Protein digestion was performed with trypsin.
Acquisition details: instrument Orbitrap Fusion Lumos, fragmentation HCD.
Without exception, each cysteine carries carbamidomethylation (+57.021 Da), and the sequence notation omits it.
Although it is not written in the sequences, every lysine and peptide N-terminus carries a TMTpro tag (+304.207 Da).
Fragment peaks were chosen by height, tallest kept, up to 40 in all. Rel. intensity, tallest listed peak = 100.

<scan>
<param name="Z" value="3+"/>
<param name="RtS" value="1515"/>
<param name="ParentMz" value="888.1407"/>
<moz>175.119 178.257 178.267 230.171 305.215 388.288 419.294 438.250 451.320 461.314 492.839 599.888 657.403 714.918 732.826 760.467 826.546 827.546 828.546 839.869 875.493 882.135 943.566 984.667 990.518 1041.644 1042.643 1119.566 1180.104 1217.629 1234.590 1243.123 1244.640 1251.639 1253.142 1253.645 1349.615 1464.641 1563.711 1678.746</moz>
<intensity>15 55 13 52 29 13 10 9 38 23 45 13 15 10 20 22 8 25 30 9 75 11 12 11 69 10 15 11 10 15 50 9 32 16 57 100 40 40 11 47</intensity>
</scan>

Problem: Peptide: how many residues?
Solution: Peptide length = 15 residues.

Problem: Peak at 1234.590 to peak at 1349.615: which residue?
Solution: The step is 115.025; aspartate (D) has residue mass 115.027 and matches it.

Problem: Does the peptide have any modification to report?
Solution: None.

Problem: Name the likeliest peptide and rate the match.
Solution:
* RVAEDDEDDDVDTKK [firm]

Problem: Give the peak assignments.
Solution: 451.320 [y1] | 984.667 [y3] | 492.839 [y3++] | 599.888 [y5++] | 657.403 [y6++] | 714.918 [y7++] | 461.314 [b1] | 760.467 [b4] | 875.493 [b5] | 438.250 [b5++] | 990.518 [b6] | 1119.566 [b7] | 1234.590 [b8] | 1349.615 [b9] | 1464.641 [b10] | 732.826 [b10++] | 1563.711 [b11] | 1678.746 [b12] | 839.869 [b12++] | 882.135 [precursor-H2O+++] | 305.215 [tag ion]

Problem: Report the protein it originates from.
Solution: Prothymosin alpha (Ptma, P26350), residues 90 to 104 (shared; other genes: 1).

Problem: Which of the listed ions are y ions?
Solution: y1, y3, y5, y6 and y7.